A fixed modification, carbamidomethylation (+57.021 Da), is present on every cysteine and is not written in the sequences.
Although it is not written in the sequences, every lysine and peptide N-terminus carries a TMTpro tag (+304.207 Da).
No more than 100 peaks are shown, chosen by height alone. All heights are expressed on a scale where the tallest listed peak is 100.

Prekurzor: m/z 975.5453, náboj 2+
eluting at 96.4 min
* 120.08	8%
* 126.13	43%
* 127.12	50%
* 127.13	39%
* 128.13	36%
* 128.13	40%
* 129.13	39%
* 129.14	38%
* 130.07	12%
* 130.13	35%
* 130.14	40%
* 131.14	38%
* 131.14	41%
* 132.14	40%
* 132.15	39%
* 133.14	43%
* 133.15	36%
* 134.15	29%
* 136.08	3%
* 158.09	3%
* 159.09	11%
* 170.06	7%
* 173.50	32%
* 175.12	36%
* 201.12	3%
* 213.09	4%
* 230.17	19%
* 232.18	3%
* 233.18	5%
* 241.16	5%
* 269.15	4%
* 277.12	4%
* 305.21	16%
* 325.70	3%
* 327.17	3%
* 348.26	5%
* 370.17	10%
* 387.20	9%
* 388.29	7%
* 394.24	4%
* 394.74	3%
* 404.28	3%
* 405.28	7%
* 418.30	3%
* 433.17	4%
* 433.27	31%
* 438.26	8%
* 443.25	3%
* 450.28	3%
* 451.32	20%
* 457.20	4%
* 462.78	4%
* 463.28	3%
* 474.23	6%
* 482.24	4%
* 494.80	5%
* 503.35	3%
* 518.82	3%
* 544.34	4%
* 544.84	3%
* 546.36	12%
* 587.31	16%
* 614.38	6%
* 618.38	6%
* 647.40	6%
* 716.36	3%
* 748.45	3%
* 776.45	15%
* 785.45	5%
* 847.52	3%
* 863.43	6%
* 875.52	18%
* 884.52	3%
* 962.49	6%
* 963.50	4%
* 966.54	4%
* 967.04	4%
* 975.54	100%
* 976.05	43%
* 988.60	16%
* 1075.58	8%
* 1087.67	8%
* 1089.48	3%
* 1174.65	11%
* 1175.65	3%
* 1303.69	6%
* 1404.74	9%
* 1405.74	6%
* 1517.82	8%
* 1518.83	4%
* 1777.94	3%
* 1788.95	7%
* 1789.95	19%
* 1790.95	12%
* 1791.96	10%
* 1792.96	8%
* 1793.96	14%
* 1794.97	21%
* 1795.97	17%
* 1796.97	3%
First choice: QLTEVLVFELSPDR
How sure: confident
Formula: C82[13C]7H145N19[15N]2O27
Monoisotopic mass: 1949.0794 Da
Precursor mass error: -1.7 ppm
Explained intensity: 76%
Backbone bonds with an ion: 12 of 13
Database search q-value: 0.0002
Taxon: Rattus norvegicus
Neutral mass: 1949.076 Da
Order not fixed by the main ion series: P12-D13
Fragment matches: p²⁺ 975.54 | reporter 127.12 | p²⁺+i 976.05 | reporter 133.14 | reporter 126.13 | reporter 131.14 | reporter 132.14 | reporter 130.14 | reporter 128.13 | reporter 132.15 | reporter 129.13 | reporter 127.13 | reporter 131.14 | reporter 129.14 | reporter 128.13 | y1 175.12 | reporter 133.15 | reporter 130.13 | b1 433.27 | reporter 134.15 | b5 875.52 | y5 587.31 | cleaved tag 305.21 | b6 988.60 | b4 776.45 | b2 546.36 | y10 1174.65 | y3-NH3 370.17 | y3 387.20 | y12 1404.74 | y9 1075.58 | y13 1517.82 | F immonium 120.08 | b7 1087.67 | a1 405.28 | b3 647.40 | y8 962.49 | y7 863.43 | y11 1303.69 | y12+i 1405.74 | y4 474.23 | y4-NH3 457.20 | int PD 213.09 | int FE 277.12 | y13+i 1518.83 | p-H2O²⁺ 966.54 | y8+i 963.50 | y1-NH3 158.09 | int LTEV 443.25 | int LS 201.12 | y10+i 1175.65 | a4 748.45 | a5 847.52 | y6 716.36

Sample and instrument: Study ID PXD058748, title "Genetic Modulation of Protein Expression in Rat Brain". organism=Rattus norvegicus. Recorded for this sample: material: whole brain. Digested with trypsin. Acquired on Orbitrap Fusion with HCD.